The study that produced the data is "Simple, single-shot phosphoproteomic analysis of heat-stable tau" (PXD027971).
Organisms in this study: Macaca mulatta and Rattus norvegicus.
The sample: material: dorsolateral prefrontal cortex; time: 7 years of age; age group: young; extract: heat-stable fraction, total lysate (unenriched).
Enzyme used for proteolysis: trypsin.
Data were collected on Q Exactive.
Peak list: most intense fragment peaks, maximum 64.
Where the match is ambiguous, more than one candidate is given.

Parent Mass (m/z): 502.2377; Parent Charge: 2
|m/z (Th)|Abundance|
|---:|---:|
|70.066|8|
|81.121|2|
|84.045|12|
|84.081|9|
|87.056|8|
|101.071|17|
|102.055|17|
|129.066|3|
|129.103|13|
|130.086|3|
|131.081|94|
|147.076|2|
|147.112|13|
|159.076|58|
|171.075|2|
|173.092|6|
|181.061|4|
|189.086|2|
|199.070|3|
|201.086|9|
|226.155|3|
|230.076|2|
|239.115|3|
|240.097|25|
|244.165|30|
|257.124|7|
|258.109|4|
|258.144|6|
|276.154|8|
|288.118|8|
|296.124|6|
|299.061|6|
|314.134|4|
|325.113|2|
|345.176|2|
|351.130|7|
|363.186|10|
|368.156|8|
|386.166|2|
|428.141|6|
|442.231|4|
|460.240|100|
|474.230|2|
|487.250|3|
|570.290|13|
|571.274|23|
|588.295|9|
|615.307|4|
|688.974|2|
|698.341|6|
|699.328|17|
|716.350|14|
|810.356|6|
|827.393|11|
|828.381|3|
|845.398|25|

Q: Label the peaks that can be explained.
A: [(147.112, "y1+ +K"), (276.154, "y2+ +E"), (363.186, "y3+ +S"), (460.240, "y4+ +P"), (588.295, "y5+ +Q"), (716.350, "y6+ +Q"), (845.398, "y7+ +E"), (159.076, "b2+ +SA"), (288.118, "b3+ +E"), (129.103, "y1-H2O+"), (130.086, "y1-NH3+"), (258.144, "y2-H2O+"), (345.176, "y3-H2O+"), (442.231, "y4-H2O+"), (570.290, "y5-H2O+"), (571.274, "y5-NH3+"), (698.341, "y6-H2O+"), (699.328, "y6-NH3+"), (827.393, "y7-H2O+"), (131.081, "a2+"), (173.092, "internal AE-CO"), (201.086, "internal AE"), (240.097, "internal EQ-H2O"), (257.124, "internal QQ"), (258.109, "internal EQ"), (296.124, "internal PSE-H2O"), (314.134, "internal PSE"), (368.156, "internal EQQ-H2O"), (386.166, "internal EQQ"), (70.066, "imm P"), (84.045, "imm E-H2O"), (84.081, "imm K-NH3"), (101.071, "imm Q"), (102.055, "imm E")]

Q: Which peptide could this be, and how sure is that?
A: {"SAEQQPSEK": "almost certain, 99%"}

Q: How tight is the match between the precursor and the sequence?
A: The theoretical value, m/z 502.2382, yields a relative error of -1.0 ppm.